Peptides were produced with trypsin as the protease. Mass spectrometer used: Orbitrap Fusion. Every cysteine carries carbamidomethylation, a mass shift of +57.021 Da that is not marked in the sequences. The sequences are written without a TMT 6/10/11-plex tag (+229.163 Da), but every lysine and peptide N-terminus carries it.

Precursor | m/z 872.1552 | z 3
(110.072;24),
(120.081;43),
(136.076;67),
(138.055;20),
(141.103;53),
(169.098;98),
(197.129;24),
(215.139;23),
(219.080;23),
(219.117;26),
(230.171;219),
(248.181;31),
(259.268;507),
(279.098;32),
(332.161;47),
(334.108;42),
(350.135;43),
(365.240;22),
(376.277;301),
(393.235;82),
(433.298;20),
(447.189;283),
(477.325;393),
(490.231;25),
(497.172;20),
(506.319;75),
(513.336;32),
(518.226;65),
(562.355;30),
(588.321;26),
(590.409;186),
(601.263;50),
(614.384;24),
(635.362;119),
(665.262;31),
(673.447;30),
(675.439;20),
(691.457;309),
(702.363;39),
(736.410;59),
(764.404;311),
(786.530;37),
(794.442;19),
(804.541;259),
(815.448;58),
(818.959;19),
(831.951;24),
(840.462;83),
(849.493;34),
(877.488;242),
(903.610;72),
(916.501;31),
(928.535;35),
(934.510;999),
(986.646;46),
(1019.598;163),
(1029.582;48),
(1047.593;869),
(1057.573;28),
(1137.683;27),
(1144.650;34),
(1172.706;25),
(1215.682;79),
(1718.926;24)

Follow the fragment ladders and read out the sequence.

The precursor, m/z 872.1552 with charge state 3+, has neutral mass 2613.444 Da.

We read the y series from the C-terminus, starting from water plus a proton (19.018):
y1 376.277: +357.259 = K(+229.16)
y2 477.325: +101.048 = T
y3 590.409: +113.084 = L/I
y4 691.457: +101.048 = T
y5 804.541: +113.084 = L/I
y6 903.610: +99.069 = V
Whole peptide (MH+) minus the last y ion: 1710.84 = residues not identified by this step

b series (read from the N-terminus; start 1.007, a proton):
b1 393.235: +392.228 = Y with the terminal +229.16
b2 506.319: +113.084 = L/I
b3 635.362: +129.043 = E
b4 764.404: +129.042 = E
b5 877.488: +113.084 = L/I
b6 934.510: +57.022 = G
b7 1047.593: +113.083 = L/I
b8 1144.650: +97.057 = P
b9 1215.682: +71.032 = A

The complement of y 903.610 lies 496.17 from b 1215.682: residues not identified by this step

Reading, N- to C-terminus: YLEELGLPA[496.17 Da]VLTLTK (unresolved stretches are given as masses). L = Leu or Ile.

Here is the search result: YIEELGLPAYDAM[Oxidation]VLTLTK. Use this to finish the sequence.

The gap of 496.17 is YDAM[Oxidation], calculated 496.163.
The peptide's calculated mass is 2613.438 Da.

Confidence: near certain
Assignments: y1 at 376.277; y2 at 477.325; y3 at 590.409; y4 at 691.457; y5 at 804.541; y6 at 903.610; b1 at 393.235; b2 at 506.319; b3 at 635.362; b4 at 764.404; b5 at 877.488; b6 at 934.510; b7 at 1047.593; b8 at 1144.650; b9 at 1215.682; y4-H2O at 673.447; y5-H2O at 786.530; y7-CH4SO at 986.646; y9-CH4SO at 1172.706; b6-H2O at 916.501; b7-H2O at 1029.582; a1 at 365.240; a4 at 736.410; a5 at 849.493; a7 at 1019.598; int(PA-CO) at 141.103; int(PA) at 169.098; int(LT-H2O) at 197.129; int(LT) at 215.139; int(AM[Oxidation]) at 219.080; int(YD) at 279.098; int(PAY) at 332.161; int(DAM[Oxidation]) at 334.108; int(AYD) at 350.135; int(PAYD) at 447.189; int(YDAM[Oxidation]) at 497.172; int(PAYDA) at 518.226; int(PAYDAM[Oxidation]) at 665.262; immonium Y at 136.076; whole tag at 230.171